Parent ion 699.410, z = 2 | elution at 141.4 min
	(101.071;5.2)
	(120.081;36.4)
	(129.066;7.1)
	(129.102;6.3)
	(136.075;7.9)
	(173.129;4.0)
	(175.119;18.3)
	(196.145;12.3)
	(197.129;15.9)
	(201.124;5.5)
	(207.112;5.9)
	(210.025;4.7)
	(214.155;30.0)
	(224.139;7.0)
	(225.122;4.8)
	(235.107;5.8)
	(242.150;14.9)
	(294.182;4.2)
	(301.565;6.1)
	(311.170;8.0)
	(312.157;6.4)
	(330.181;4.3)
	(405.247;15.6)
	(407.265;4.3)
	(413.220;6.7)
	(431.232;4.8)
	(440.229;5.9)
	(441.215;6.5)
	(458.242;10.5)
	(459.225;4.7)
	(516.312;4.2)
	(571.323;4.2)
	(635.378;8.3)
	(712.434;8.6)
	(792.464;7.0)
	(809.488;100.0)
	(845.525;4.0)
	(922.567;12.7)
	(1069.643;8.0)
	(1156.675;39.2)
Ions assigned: 175.119 (y1 +R) | 516.312 (y4 +ILD) | 712.434 (y6 +PV) | 809.488 (y7 +P) | 405.247 (y7^2) | 922.567 (y8 +L) | 1069.643 (y9 +F) | 1156.675 (y10 +S) | 635.378 (y11^2 +I) | 242.150 (b2 +QI) | 792.464 (y7-17) | 224.139 (b2-18) | 225.122 (b2-17) | 311.170 (b3-18) | 312.157 (b3-17) | 458.242 (b4-18) | 459.225 (b4-17) | 571.323 (b5-18) | 101.071 (a1) | 214.155 (a2) | 173.129 (IS-28 internal) | 197.129 (PV internal) | 201.124 (IS internal) | 207.112 (SF-28 internal) | 235.107 (SF internal) | 294.182 (PPV internal) | 407.265 (LPPV internal) | 120.081 (imm F)
Assignment: QISFLPPVILDR
Confidence: 99%
Modifications: none; Calculated monoisotopic mass: 1396.8078 Da; Observed mass: 1396.805 Da

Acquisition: Sample source (organism): Dreissena rostriformis bugensis. Experimental condition: material: digestive gland. Enzymatic digestion was performed using trypsin. Instrument of acquisition: Q Exactive HF-X.